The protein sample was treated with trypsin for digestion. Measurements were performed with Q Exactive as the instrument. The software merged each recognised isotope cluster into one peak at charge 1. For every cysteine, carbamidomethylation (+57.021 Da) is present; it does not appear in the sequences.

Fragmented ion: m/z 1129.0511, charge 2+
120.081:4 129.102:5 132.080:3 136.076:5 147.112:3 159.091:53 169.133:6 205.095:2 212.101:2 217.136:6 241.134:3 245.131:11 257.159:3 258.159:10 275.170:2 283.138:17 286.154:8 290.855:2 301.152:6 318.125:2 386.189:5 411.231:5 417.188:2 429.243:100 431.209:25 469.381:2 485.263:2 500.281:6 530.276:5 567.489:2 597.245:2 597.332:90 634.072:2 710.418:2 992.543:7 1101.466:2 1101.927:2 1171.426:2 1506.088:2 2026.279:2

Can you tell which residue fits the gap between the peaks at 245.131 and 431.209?
That is a gap of 186.078, so it matches tryptophan (W) (residue mass 186.079).

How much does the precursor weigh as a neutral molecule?
It is 2256.088 Da, since (m/z − 1.00728) × 2 gives that value.

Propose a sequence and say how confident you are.
LMWVFDTGAEDPNAIPAPGQK (confident, 99%)

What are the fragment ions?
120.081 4 imm F
129.102 5 y(1)-H2O
132.080 3 ?
136.076 5 ?
147.112 3 y(1)
159.091 53 imm W
169.133 6 ?
205.095 2 ?
212.101 2 int. PN
217.136 6 a(2)
241.134 3 ?
245.131 11 b(2)
257.159 3 y(2)-H2O
258.159 10 int. WV-CO
275.170 2 y(2)
283.138 17 int. PNA
286.154 8 int. WV
290.855 2 ?
301.152 6 ?
318.125 2 int. MW
386.189 5 ?
411.231 5 y(4)-H2O
417.188 2 ?
429.243 100 y(4)
431.209 25 b(3)
469.381 2 ?
485.263 2 ?
500.281 6 y(5)
530.276 5 b(4)
567.489 2 ?
597.245 2 ?
597.332 90 y(6)
634.072 2 ?
710.418 2 y(7)
992.543 7 y(10)
1101.466 2 ?
1101.927 2 ?
1171.426 2 ?
1506.088 2 ?
2026.279 2 ?

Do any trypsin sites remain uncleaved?
Missed cleavages: none.